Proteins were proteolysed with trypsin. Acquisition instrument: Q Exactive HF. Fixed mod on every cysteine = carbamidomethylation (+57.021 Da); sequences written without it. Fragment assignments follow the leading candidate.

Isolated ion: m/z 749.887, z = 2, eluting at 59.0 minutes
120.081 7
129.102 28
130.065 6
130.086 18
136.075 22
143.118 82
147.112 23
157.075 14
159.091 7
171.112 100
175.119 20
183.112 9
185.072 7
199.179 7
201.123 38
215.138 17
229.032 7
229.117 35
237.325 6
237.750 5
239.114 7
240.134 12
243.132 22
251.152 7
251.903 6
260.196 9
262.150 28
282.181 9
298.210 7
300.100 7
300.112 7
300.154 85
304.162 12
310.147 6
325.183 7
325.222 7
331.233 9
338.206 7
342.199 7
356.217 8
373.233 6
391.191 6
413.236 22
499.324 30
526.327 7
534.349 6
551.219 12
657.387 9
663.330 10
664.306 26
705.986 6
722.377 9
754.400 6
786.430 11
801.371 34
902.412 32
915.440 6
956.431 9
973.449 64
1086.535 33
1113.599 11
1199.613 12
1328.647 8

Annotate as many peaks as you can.
143.118 a2
171.112 b2
175.119 y1
201.123 internal VE-CO
215.138 internal EL-CO
229.117 internal VE
239.114 internal TH
243.132 internal EL
251.152 internal HL
262.150 y2
298.210 internal LLA
300.154 b3
338.206 internal ELL-H2O
342.199 internal VEL
356.217 internal ELL
391.191 y3
413.236 b4
526.327 b5
551.219 y4
664.306 y5
801.371 y6
902.412 y7
956.431 y8-NH3
973.449 y8
1086.535 y9
1199.613 y10
1328.647 y11

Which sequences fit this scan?
AVELLATHLCESR [very strong]

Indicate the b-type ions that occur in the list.
b2, b3, b4 and b5.

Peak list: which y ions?
y1, y2, y3, y4, y5, y6, y7, y8, y9, y10 and y11.

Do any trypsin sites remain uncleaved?
Zero missed sites.